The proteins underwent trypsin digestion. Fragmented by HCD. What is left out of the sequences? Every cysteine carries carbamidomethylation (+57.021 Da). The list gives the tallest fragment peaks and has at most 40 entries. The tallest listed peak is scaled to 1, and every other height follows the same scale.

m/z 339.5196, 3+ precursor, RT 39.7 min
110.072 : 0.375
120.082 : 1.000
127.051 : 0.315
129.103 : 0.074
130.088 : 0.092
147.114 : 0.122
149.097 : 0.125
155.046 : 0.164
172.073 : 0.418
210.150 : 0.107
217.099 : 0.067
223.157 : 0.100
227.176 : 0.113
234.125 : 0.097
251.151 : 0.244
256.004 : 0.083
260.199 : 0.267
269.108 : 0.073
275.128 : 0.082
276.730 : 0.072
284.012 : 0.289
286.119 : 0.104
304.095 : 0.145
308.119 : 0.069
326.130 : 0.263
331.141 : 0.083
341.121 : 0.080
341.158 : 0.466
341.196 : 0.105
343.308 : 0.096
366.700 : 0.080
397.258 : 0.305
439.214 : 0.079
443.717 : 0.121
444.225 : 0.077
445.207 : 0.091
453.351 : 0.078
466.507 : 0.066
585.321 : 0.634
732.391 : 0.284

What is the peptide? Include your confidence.
* IGNFGMHLK	0.99

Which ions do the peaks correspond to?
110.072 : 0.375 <immonium H>
120.082 : 1.000 <immonium F>
127.051 : 0.315 <unassigned>
129.103 : 0.074 <y1-H2O+>
130.088 : 0.092 <y1-NH3+>
147.114 : 0.122 <y1+>
149.097 : 0.125 <unassigned>
155.046 : 0.164 <unassigned>
172.073 : 0.418 <int. GN>
210.150 : 0.107 <unassigned>
217.099 : 0.067 <unassigned>
223.157 : 0.100 <int. HL-CO>
227.176 : 0.113 <unassigned>
234.125 : 0.097 <unassigned>
251.151 : 0.244 <int. HL>
256.004 : 0.083 <unassigned>
260.199 : 0.267 <y2+>
269.108 : 0.073 <int. MH>
275.128 : 0.082 <unassigned>
276.730 : 0.072 <unassigned>
284.012 : 0.289 <unassigned>
286.119 : 0.104 <unassigned>
304.095 : 0.145 <unassigned>
308.119 : 0.069 <unassigned>
326.130 : 0.263 <int. GMH>
331.141 : 0.083 <unassigned>
341.121 : 0.080 <unassigned>
341.158 : 0.466 <unassigned>
341.196 : 0.105 <unassigned>
343.308 : 0.096 <unassigned>
366.700 : 0.080 <y6++>
397.258 : 0.305 <y3+>
439.214 : 0.079 <int. GMHL>
443.717 : 0.121 <y8-NH3++>
444.225 : 0.077 <unassigned>
445.207 : 0.091 <unassigned>
453.351 : 0.078 <unassigned>
466.507 : 0.066 <unassigned>
585.321 : 0.634 <y5+>
732.391 : 0.284 <y6+>